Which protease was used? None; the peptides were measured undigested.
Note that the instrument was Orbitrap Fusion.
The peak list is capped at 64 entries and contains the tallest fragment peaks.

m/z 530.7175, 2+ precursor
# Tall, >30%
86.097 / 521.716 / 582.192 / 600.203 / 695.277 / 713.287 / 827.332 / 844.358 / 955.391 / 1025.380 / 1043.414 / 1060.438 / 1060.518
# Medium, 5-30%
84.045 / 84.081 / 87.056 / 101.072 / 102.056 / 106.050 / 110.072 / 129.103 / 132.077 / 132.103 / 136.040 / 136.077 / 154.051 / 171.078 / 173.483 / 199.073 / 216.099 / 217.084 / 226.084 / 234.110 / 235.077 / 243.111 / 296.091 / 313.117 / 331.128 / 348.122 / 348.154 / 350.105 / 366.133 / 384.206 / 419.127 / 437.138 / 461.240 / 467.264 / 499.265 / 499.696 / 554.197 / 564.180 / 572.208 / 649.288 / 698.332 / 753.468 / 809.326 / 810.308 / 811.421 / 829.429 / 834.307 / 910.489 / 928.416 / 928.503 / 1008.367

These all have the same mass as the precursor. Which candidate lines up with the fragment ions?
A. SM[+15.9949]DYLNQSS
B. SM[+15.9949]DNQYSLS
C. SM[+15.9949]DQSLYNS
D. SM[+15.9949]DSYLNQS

Answer D: SM[+15.9949]DSYLNQS. Looking at matched b and y ions, we get 4 for A, 4 for B, 4 for C and 11 for D.

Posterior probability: 99%
Peaks accounted for: 84.05 -> imm Q-NH3 | 86.10 -> imm L/I | 87.06 -> imm N | 101.07 -> imm Q | 106.05 -> y1 | 136.08 -> imm Y | 171.08 -> b2-CH4SO | 216.10 -> y2-H2O | 217.08 -> y2-NH3 | 234.11 -> y2 | 235.08 -> b2 | 243.11 -> int. NQ | 331.13 -> y3-NH3 | 348.12 -> int. DSY-H2O | 348.15 -> y3 | 350.11 -> b3 | 366.13 -> int. DSY | 419.13 -> b4-H2O | 437.14 -> b4 | 461.24 -> y4 | 521.72 -> p-H2O++ | 572.21 -> a5 | 582.19 -> b5-H2O | 600.20 -> b5 | 649.29 -> b6-CH4SO | 695.28 -> b6-H2O | 713.29 -> b6 | 809.33 -> b7-H2O | 810.31 -> b7-NH3 | 827.33 -> b7 | 955.39 -> b8 | 1060.44 -> p